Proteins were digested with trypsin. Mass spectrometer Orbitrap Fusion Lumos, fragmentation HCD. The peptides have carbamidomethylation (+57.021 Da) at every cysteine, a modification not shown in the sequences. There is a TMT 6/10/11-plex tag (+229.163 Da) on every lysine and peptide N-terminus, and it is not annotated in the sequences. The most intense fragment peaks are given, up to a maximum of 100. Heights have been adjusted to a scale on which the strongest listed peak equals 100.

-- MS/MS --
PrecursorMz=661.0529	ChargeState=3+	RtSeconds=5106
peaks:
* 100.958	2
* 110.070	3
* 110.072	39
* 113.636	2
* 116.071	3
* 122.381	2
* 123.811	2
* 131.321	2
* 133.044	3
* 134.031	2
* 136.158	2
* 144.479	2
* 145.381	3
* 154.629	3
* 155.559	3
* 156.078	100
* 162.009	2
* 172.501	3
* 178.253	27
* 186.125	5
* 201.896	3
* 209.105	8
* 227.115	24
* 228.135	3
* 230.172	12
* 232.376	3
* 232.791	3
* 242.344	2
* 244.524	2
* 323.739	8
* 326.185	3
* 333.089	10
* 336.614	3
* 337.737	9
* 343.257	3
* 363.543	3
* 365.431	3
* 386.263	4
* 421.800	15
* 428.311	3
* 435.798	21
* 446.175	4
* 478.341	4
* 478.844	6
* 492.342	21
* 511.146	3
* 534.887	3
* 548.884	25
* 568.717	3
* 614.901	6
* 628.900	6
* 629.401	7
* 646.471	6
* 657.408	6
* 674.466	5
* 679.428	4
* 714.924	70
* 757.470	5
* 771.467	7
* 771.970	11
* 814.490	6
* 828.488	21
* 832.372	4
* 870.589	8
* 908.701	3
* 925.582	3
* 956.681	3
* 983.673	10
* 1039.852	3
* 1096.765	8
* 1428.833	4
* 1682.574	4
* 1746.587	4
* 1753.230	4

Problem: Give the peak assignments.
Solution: 156.078 (y(1) +H) | 227.115 (y(2) +A) | 326.185 (y(3) +V) | 674.466 (b(2) +SK) | 337.737 (b(2)++) | 386.263 (b(3)++ +P) | 870.589 (b(4) +V) | 435.798 (b(4)++) | 983.673 (b(5) +I) | 492.342 (b(5)++) | 1096.765 (b(6) +L) | 548.884 (b(6)++) | 628.900 (b(7)++ +C) | 657.408 (b(8)++ +G) | 1428.833 (b(9) +D) | 714.924 (b(9)++) | 771.467 (b(10)++ +L) | 828.488 (b(11)++ +N) | 209.105 (y(2)-H2O) | 646.471 (a(2)) | 228.135 (internal LN) | 333.089 (internal CGD) | 446.175 (internal LCGD) | 110.072 (imm H) | 133.044 (imm C(cam)) | 230.172 (whole tag) | 629.401 (b(7)++ iso1) | 771.970 (b(10)++ iso1)

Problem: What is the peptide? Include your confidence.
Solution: SKPVILCGDLNVAH 99%

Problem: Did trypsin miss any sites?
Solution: No missed cleavages.